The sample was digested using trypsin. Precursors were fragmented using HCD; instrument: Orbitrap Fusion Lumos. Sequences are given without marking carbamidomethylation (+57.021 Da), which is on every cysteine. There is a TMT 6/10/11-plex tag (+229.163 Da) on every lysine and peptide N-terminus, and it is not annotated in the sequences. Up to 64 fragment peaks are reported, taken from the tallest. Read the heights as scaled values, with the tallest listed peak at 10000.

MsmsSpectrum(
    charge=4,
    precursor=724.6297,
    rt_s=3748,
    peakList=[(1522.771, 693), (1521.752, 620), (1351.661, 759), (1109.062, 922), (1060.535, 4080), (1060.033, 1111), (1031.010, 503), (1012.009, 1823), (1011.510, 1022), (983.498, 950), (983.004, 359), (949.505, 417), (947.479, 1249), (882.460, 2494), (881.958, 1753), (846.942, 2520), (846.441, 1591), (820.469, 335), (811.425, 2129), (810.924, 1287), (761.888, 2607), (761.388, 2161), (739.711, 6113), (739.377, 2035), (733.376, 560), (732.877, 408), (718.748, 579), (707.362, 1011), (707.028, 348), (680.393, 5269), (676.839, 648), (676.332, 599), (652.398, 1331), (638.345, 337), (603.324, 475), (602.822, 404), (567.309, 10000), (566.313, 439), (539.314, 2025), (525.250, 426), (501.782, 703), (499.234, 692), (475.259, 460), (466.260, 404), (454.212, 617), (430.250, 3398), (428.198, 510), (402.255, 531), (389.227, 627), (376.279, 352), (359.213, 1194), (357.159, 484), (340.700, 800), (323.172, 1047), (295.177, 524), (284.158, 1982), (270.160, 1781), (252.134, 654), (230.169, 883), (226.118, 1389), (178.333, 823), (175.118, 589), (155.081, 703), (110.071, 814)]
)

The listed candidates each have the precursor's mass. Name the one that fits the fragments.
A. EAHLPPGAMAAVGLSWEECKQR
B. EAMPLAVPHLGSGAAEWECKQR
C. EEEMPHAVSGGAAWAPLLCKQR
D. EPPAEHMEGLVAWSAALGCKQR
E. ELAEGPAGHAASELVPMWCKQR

A

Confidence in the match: 0.99
Ions assigned: immonium H at 110.07; PG internal at 155.08; y1 at 175.12; PGA internal at 226.12; cleaved tag at 230.17; PPG internal at 252.13; b3(2+) at 284.16; PPGA internal at 323.17; b4(2+) at 340.70; PGAM internal at 357.16; b1 at 359.21; b5(2+) at 389.23; a2 at 402.26; PGAMA internal at 428.20; b2 at 430.25; PPGAM internal at 454.21; b7(2+) at 466.26; y5(2+) at 475.26; PGAMAA internal at 499.23; b8(2+) at 501.78; PPGAMA internal at 525.25; a3 at 539.31; b3 at 567.31; b10(2+) at 602.82; b10(2+) isotope at 603.32; b11(2+) at 638.35; a4 at 652.40; y8(2+) at 676.33; y8(2+) isotope at 676.84; b4 at 680.39; y17(3+) at 707.03; y9(2+) at 732.88; y9(2+) isotope at 733.38; y18(3+) at 739.38; y10(2+) at 761.39; y10(2+) isotope at 761.89; y11(2+) at 810.92; y11(2+) isotope at 811.43; y4 at 820.47; y12(2+) at 846.44; y12(2+) isotope at 846.94; y13(2+) at 881.96; y13(2+) isotope at 882.46; y14(2+) at 947.48; y5 at 949.51; y15(2+) at 983.00; y16(2+) at 1011.51; y16(2+) isotope at 1012.01; y17(2+) at 1060.03; y6-H2O at 1060.54; y8 at 1351.66